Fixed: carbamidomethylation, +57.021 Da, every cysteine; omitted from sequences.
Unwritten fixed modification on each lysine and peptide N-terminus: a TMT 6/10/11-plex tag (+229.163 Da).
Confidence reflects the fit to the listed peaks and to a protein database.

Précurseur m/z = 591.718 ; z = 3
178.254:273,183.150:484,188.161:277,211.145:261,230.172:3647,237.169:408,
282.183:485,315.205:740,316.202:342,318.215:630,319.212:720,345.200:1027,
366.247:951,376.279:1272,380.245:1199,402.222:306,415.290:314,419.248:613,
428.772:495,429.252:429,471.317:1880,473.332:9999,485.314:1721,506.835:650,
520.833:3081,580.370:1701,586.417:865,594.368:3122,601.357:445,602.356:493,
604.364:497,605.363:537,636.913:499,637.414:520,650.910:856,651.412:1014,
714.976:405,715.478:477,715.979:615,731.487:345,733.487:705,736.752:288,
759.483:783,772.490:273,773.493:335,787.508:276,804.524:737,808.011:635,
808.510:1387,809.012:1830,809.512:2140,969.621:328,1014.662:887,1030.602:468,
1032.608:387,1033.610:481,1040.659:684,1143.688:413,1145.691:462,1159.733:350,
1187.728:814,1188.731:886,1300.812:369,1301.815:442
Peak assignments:
376.279  y_1
473.332  y_2
237.169  y_2 2+
586.417  y_3
733.487  y_4
804.524  y_5
1014.662  y_7
714.976  y_9 2+
345.200  b_1
402.222  b_2
759.483  b_3
380.245  b_3 2+
428.772  b_4 2+
969.621  b_5
485.314  b_5 2+
1040.659  b_6
520.833  b_6 2+
1187.728  b_7
594.368  b_7 2+
1300.812  b_8
650.910  b_8 2+
715.478  y_4-H2O
731.487  a_3
1159.733  a_7
183.150  internal PI-CO
211.145  internal PI
282.183  internal PIA
415.290  internal GK
429.252  internal PIAF
230.172  intact tag
651.412  b_8 2+ iso1
1188.731  b_7 iso1
1301.815  b_8 iso1
ID: DGKPIAFIPK
Probability: 99%
Molecular formula: C76[13C]12H144N15[15N]3O19 | Calculated mass: 1772.1169 Da | Intensity explained: 64% | Bond coverage: 9 of 9 | Precursor neutral mass: 1772.132 Da

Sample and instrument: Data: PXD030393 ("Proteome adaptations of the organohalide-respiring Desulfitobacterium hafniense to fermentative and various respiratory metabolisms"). Species: Desulfitobacterium hafniense DCB-2. Conditions of this sample: strain: DCB-2; material: cells; extract: OFF-Gel peptide fraction; fraction: 11. The proteins were cleaved with trypsin. The peptide ions were fragmented by HCD; the mass spectrometer was Orbitrap Fusion Lumos.